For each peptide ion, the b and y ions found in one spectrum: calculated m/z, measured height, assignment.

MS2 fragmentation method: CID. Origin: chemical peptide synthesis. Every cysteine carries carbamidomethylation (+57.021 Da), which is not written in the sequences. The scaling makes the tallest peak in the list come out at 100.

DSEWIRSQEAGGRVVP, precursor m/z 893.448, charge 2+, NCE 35
314.207 1 y(3)
332.109 1 b(3)
470.309 1 y(4)
500.265 1 y(10)^2
518.188 1 b(4)
527.330 1 y(5)
566.257 1 b(9)^2
578.315 1 y(11)^2
584.352 1 y(6)
630.286 1 b(11)^2
631.272 2 b(5)
634.857 1 y(12)^2
655.389 9 y(7)
658.797 1 b(12)^2
727.897 12 y(13)^2
736.847 12 b(13)^2
784.431 2 y(8)
786.382 7 b(14)^2
787.373 9 b(6)
792.418 2 y(14)^2
835.916 100 b(15)^2
835.934 100 y(15)^2
874.405 1 b(7)
912.490 1 y(9)
999.522 6 y(10)
1002.464 2 b(8)
1131.506 9 b(9)
1155.623 1 y(11)
1202.544 2 b(10)
1259.565 1 b(11)
1316.587 1 b(12)
1454.786 1 y(13)
1472.688 1 b(13)

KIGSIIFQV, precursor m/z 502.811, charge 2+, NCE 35
242.186 6 b(2)
246.145 25 y(2)
250.166 1 b(5)^2
299.208 4 b(3)
306.708 1 b(6)^2
380.242 12 b(7)^2
386.240 14 b(4)
393.213 66 y(3)
444.271 94 b(8)^2
499.324 1 b(5)
612.408 100 b(6)
619.381 8 y(5)
706.413 5 y(6)
759.476 66 b(7)
763.435 10 y(7)
876.519 1 y(8)
887.535 46 b(8)

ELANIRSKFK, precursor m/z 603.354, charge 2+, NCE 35
243.134 8 b(2)
294.181 33 y(2)
314.171 2 b(3)
333.208 1 y(5)^2
349.203 1 b(6)^2
389.750 2 y(6)^2
422.276 3 y(3)
428.214 6 b(4)
446.772 7 y(7)^2
456.767 5 b(8)^2
482.290 38 y(8)^2
509.308 13 y(4)
530.301 100 b(9)^2
541.298 8 b(5)
665.409 22 y(5)
697.399 14 b(6)
778.493 13 y(6)
784.431 8 b(7)
892.536 16 y(7)
912.526 78 b(8)
963.573 28 y(8)
1059.595 54 b(9)
1076.657 2 y(9)

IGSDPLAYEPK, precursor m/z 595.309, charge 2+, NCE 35
171.113 2 b(2)
244.166 13 y(2)
258.145 3 b(3)
373.172 41 b(4)
373.208 41 y(3)
409.226 13 y(7)^2
466.740 2 y(8)^2
470.225 2 b(5)
510.256 2 y(9)^2
536.271 13 y(4)
538.767 2 y(10)^2
583.309 6 b(6)
607.309 11 y(5)
654.346 7 b(7)
720.393 5 y(6)
817.409 100 b(8)
817.445 100 y(7)
932.472 9 y(8)
946.452 18 b(9)
1019.504 21 y(9)
1043.504 1 b(10)
1076.526 20 y(10)

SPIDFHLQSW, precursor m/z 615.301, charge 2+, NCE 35
185.092 2 b(2)
205.097 48 y(1)
292.129 49 y(2)
298.176 78 b(3)
349.169 1 b(6)^2
405.711 1 b(7)^2
409.203 4 y(6)^2
413.203 11 b(4)
420.188 5 y(3)
469.740 11 b(8)^2
513.256 45 b(9)^2
523.259 9 y(8)^2
533.272 4 y(4)
560.271 4 b(5)
571.785 17 y(9)^2
670.331 6 y(5)
697.330 9 b(6)
810.414 15 b(7)
817.399 10 y(6)
932.426 24 y(7)
938.473 76 b(8)
1025.505 100 b(9)
1045.510 11 y(8)

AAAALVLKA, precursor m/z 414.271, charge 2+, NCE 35
143.081 3 b(2)
214.119 2 b(3)
218.150 4 y(2)
272.197 1 y(5)^2
285.156 4 b(4)
307.715 1 y(6)^2
331.234 3 y(3)
343.234 2 y(7)^2
369.747 100 b(8)^2
398.240 11 b(5)
430.302 6 y(4)
497.308 9 b(6)
543.386 5 y(5)
610.392 17 b(7)
614.424 3 y(6)
685.461 9 y(7)
738.487 8 b(8)
756.498 1 y(8)

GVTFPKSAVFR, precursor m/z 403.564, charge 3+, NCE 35
157.097 7 b(2)
161.597 1 y(2)^2
175.119 1 y(1)
211.132 1 y(3)^2
246.650 1 y(4)^2
258.145 1 b(3)
290.166 2 y(5)^2
315.684 1 b(6)^2
322.187 3 y(2)
359.200 1 b(7)^2
394.719 3 b(8)^2
402.740 1 y(7)^2
405.213 1 b(4)
421.256 3 y(3)
444.253 2 b(9)^2
476.274 8 y(8)^2
492.293 1 y(4)
502.266 1 b(5)
517.787 2 b(10)^2
526.798 100 y(9)^2
576.332 1 y(10)^2
579.325 3 y(5)
630.361 1 b(6)
707.420 1 y(6)
717.393 1 b(7)
788.430 1 b(8)
804.473 1 y(7)
887.499 1 b(9)

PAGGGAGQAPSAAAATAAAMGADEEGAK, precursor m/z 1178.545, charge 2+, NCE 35
340.162 1 b(5)
404.214 2 y(4)
411.199 3 b(6)
468.220 1 b(7)
533.257 9 y(5)
596.279 14 b(8)
646.793 1 y(14)^2
648.284 7 y(6)
667.316 24 b(9)
682.312 1 y(15)^2
717.830 1 y(16)^2
719.321 5 y(7)
753.349 1 y(17)^2
764.369 2 b(10)
776.342 32 y(8)
845.391 1 y(19)^2
851.401 3 b(11)
907.383 29 y(9)
922.438 7 b(12)
973.450 1 y(22)^2
978.420 32 y(10)
993.475 13 b(13)
1008.968 1 y(23)^2
1037.479 4 y(24)^2
1049.457 32 y(11)
1064.512 12 b(14)
1065.990 5 y(25)^2
1094.500 11 y(26)^2
1120.494 25 y(12)
1130.019 1 y(27)^2
1135.549 13 b(15)
1221.542 24 y(13)
1236.597 8 b(16)
1292.579 25 y(14)
1307.634 10 b(17)
1363.616 28 y(15)
1378.671 11 b(18)
1434.653 24 y(16)
1449.708 10 b(19)
1505.690 8 y(17)
1580.749 14 b(20)
1592.722 4 y(18)
1637.770 2 b(21)
1689.775 100 y(19)
1708.807 3 b(22)
1760.812 25 y(20)
1823.834 8 b(23)
1888.870 1 y(21)
1945.892 6 y(22)
1952.877 2 b(24)

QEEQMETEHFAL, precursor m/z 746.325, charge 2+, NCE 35
258.108 10 b(2)
350.207 4 y(3)
359.182 1 y(6)^2
387.151 7 b(3)
487.266 21 y(4)
489.223 1 y(8)^2
515.210 7 b(4)
553.253 5 y(9)^2
571.725 8 b(9)^2
616.309 18 y(5)
645.259 33 b(10)^2
646.250 8 b(5)
680.777 100 b(11)^2
682.295 5 y(11)^2
717.357 55 y(6)
775.293 11 b(6)
846.399 47 y(7)
876.340 3 b(7)
977.440 36 y(8)
1005.383 5 b(8)
1105.498 9 y(9)
1142.442 6 b(9)
1234.541 18 y(10)
1289.510 2 b(10)
1360.547 1 b(11)
1363.583 1 y(11)

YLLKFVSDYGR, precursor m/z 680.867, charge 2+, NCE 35
232.140 1 y(2)
277.155 18 b(2)
299.135 1 y(5)^2
333.205 1 b(5)^2
390.239 7 b(3)
395.204 47 y(3)
422.203 1 y(7)^2
426.255 1 b(7)^2
486.251 13 y(8)^2
510.231 5 y(4)
518.334 6 b(4)
542.793 34 y(9)^2
565.300 1 b(9)^2
593.811 1 b(10)^2
597.263 26 y(5)
599.335 6 y(10)^2
665.402 15 b(5)
696.331 41 y(6)
764.471 13 b(6)
843.400 100 y(7)
851.503 3 b(7)
966.529 28 b(8)
971.495 27 y(8)
1084.579 13 y(9)
1129.593 1 b(9)
1186.614 1 b(10)
1197.663 1 y(10)

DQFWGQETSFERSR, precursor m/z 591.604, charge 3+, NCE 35
175.119 1 y(1)
244.093 16 b(2)
262.151 1 y(2)
274.151 1 y(4)^2
347.685 1 y(5)^2
391.161 9 b(3)
391.201 9 y(6)^2
418.252 1 y(3)
441.725 1 y(7)^2
506.246 2 y(8)^2
547.295 3 y(4)
570.276 6 y(9)^2
577.241 6 b(4)
598.786 15 y(10)^2
634.262 1 b(5)
691.826 58 y(11)^2
694.363 1 y(5)
762.321 1 b(6)
765.360 100 y(12)^2
781.395 1 y(6)
799.847 1 b(13)^2
829.390 1 y(13)^2
882.443 1 y(7)
891.363 1 b(7)
1011.485 1 y(8)
1079.443 1 b(9)
1355.554 1 b(11)

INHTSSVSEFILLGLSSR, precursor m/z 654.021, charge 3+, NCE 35
228.134 1 b(2)
260.148 1 y(5)^2
262.151 17 y(2)
277.140 1 b(5)^2
316.690 1 y(6)^2
349.183 25 y(3)
365.193 1 b(3)
370.190 1 b(7)^2
373.232 1 y(7)^2
429.774 1 y(8)^2
462.267 25 y(4)
466.241 1 b(4)
478.228 1 b(9)^2
503.308 2 y(9)^2
519.289 99 y(5)
551.762 9 b(10)^2
553.273 2 b(5)
567.830 2 y(10)^2
608.304 23 b(11)^2
611.346 4 y(11)^2
632.373 25 y(6)
640.305 4 b(6)
664.846 39 b(12)^2
704.396 2 y(13)^2
721.388 100 b(13)^2
739.373 3 b(7)
745.457 13 y(7)
747.912 4 y(14)^2
749.899 42 b(14)^2
798.436 4 y(15)^2
806.441 47 b(15)^2
826.405 2 b(8)
849.957 75 b(16)^2
858.541 5 y(8)
866.965 5 y(16)^2
893.473 10 b(17)^2
955.448 1 b(9)
1005.609 1 y(9)
1102.516 2 b(10)
1215.600 3 b(11)
1221.684 1 y(11)
1328.684 1 b(12)
1494.816 1 y(14)